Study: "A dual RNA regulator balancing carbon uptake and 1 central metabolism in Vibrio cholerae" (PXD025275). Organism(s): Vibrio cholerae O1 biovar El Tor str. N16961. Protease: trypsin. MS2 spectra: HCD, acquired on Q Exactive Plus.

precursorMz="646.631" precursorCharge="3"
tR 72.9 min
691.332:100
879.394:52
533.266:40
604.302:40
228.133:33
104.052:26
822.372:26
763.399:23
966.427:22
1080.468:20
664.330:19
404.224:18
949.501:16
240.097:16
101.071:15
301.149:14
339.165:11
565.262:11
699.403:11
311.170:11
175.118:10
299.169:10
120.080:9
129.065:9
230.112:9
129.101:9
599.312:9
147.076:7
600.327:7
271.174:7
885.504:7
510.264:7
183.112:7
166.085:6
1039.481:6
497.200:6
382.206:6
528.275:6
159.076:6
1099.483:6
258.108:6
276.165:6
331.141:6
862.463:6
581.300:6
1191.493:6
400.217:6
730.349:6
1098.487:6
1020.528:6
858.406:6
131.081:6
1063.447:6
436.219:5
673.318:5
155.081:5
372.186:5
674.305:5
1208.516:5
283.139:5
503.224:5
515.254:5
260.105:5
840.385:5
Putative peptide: AGVATQAMQNSGMSAEQTR
Match probability: 0.99
Chemical formula: C75H128N26O30S2 | Calculated monoisotopic mass: 1936.8731 Da | Backbone bonds with an ion: 17 of 18 | Source protein: Multidrug resistance protein VceB (VC_1411, Q9KS49) | Position in protein: 443-461 | Organism: Vibrio cholerae
Peak assignments: y6 691.332, y8 879.394, y4 533.266, y5 604.302, b3 228.133, Imm-M 104.052, y7 822.372, y9 966.427, y10 1080.468, y3 404.224, internal EQ-H2O 240.097, a2 101.071, internal ATQ 301.149, y1 175.118, b4 299.169, b2 129.065, internal TQ 230.112, b7 599.312, a4 271.174, b6-H2O 510.264, b5-H2O 382.206, b6 528.275, internal SA 159.076, b12-NH3 1099.483, internal EQ 258.108, y2 276.165, internal QAM 331.141, b7-H2O 581.300, y11-NH3 1191.493, b5 400.217, b8 730.349, b12-H2O 1098.487, b9 858.406, internal SA-CO 131.081, y10-NH3 1063.447, y6-H2O 673.318, internal ATQA 372.186, y6-NH3 674.305, y11 1208.516, internal ATQ-H2O 283.139, y4-H2O 515.254, internal MQ 260.105